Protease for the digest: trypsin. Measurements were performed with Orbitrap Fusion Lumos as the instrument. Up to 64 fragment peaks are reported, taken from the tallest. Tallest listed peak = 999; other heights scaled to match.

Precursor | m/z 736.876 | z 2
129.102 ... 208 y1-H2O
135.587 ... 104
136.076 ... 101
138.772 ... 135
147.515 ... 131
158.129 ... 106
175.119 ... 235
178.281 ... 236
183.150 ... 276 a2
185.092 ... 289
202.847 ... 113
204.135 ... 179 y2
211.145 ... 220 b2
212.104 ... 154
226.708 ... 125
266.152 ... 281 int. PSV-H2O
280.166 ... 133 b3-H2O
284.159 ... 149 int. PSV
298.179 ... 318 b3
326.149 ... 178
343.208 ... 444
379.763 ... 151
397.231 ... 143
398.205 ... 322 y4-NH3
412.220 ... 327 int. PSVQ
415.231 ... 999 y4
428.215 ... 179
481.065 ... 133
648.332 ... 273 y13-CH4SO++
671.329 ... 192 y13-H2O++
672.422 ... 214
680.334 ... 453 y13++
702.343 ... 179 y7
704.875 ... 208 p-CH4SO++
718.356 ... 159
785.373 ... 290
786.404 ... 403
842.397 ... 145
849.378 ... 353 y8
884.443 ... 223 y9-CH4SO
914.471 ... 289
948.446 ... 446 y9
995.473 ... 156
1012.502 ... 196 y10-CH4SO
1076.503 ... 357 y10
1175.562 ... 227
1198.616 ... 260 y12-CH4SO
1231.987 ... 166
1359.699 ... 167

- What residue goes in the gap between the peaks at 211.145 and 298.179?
  A residue mass of 87.032, that of serine (S), matches the observed gap of 87.034.

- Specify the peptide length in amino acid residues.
  A total of 14 residues.

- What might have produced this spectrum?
  LPSVQVM[Oxidation]EGTPNGK
Assignment confidence: 99%
Next best: nothing close